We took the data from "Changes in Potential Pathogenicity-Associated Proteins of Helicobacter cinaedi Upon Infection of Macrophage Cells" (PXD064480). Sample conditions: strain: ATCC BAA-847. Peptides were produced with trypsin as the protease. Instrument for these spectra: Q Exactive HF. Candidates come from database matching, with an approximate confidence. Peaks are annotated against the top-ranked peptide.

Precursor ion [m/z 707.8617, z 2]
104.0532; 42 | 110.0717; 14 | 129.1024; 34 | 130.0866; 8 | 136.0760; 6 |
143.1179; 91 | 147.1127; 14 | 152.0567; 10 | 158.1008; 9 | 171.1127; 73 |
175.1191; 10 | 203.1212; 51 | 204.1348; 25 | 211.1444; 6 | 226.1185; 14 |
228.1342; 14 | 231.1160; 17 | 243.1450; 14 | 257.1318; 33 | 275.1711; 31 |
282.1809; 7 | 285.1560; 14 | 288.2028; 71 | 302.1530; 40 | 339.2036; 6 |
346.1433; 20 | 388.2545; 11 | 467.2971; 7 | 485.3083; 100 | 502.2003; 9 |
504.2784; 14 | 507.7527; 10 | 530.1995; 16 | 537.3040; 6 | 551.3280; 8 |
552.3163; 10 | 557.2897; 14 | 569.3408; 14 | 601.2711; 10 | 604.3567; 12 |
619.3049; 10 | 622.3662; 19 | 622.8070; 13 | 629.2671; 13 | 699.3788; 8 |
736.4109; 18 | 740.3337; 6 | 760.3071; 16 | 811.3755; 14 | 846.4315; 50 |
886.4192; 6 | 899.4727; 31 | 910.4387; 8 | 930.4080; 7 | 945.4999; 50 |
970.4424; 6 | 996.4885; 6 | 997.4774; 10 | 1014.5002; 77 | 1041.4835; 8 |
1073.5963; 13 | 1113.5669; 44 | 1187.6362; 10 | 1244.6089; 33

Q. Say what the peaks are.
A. {"104.0532": "Imm-M", "110.0717": "Imm-H", "129.1024": "y1-H2O", "130.0866": "y1-NH3", "136.0760": "Imm-Y", "143.1179": "a2", "147.1127": "y1", "171.1127": "b2", "203.1212": "int. VM-CO", "204.1348": "y2", "211.1444": "int. PL", "231.1160": "int. VM", "275.1711": "y3", "282.1809": "int. PLA", "302.1530": "b3", "339.2036": "int. PLAG", "346.1433": "int. MVD", "388.2545": "y4", "485.3083": "y5", "507.7527": "y9++", "530.1995": "int. DYNH", "557.2897": "y10++", "622.3662": "y6", "622.8070": "y11++", "736.4109": "y7", "899.4727": "y8", "930.4080": "b8", "996.4885": "y9-H2O", "997.4774": "y9-NH3", "1014.5002": "y9", "1113.5669": "y10", "1244.6089": "y11"}

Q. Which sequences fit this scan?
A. AVMVDYNHPLAGK
Estimated confidence: 99%
Probable second peptide in the scan: GGINKVNIDTDLR (2+, m/z 707.89): y1 175.1191, b3 228.1342, y2 288.2028, y4 504.2784, b6 569.3408, y5 619.3049, y7 846.4315, y8 945.4999, y9 1073.5963, y10 1187.6362